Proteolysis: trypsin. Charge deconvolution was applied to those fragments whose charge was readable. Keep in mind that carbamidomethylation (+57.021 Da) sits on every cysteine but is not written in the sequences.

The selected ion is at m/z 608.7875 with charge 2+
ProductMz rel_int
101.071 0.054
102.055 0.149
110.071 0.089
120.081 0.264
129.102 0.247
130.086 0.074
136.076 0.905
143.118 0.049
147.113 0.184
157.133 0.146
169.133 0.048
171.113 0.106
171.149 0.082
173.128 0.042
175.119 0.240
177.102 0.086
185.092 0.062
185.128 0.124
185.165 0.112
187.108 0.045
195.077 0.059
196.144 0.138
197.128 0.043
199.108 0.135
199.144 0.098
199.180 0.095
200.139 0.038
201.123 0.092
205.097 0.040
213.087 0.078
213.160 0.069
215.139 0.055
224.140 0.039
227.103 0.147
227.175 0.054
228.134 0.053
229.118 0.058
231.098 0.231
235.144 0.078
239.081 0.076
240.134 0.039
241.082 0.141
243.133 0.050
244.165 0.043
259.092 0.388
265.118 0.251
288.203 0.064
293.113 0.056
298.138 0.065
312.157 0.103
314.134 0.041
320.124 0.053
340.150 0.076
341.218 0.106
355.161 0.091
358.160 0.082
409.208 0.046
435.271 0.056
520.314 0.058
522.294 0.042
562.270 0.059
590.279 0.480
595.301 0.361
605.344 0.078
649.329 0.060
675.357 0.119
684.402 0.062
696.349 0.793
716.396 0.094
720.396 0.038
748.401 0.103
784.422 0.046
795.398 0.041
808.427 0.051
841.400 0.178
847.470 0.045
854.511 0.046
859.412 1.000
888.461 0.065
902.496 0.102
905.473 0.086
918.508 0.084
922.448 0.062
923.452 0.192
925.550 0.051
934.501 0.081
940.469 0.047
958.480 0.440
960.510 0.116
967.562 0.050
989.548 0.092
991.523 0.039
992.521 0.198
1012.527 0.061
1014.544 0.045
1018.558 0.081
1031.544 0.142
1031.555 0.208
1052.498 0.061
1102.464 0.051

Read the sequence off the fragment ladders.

With a charge of 2+, the precursor at m/z 608.7875 amounts to 1215.560 Da as a neutral molecule.

The y series goes from the C-terminus, and its starting value is water plus a proton (19.018):
y1 175.119: +156.101 = R
y2 288.203: +113.084 = L/I
y3 435.271: +147.068 = F
y4 595.301: +160.030 = C(+57.02)
y5 696.349: +101.048 = T
y6 859.412: +163.063 = Y
y7 958.480: +99.068 = V
Intact peptide (MH+) less the final y ion: 258.09 = tentatively E + E

Series: b; read from: N-terminus; start: a proton (1.007):
b2 259.092: +258.085 = tentatively E + E
b3 358.160: +99.068 = V

Reading, N- to C-terminus: (258.085 Da)VYTCFLR (unresolved stretches are given as masses). Any L could be I.

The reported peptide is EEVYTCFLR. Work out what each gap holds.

- EE: calculated 258.085, observed 258.085
Calculated mass 1215.559 Da; observed 1215.560 Da.

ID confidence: 99%
Peak identities: a1 = 102.055, immonium F = 120.081, immonium Y = 136.076, y1 = 175.119, internal EV-CO = 201.123, internal EV = 229.118, a2 = 231.098, b2-H2O = 241.082, b2 = 259.092, internal YT = 265.118, y2 = 288.203, b3-H2O = 340.150, b3 = 358.160, y3 = 435.271, y4 = 595.301, y5 = 696.349, y6-H2O = 841.400, y6 = 859.412, y7-H2O = 940.469, y7 = 958.480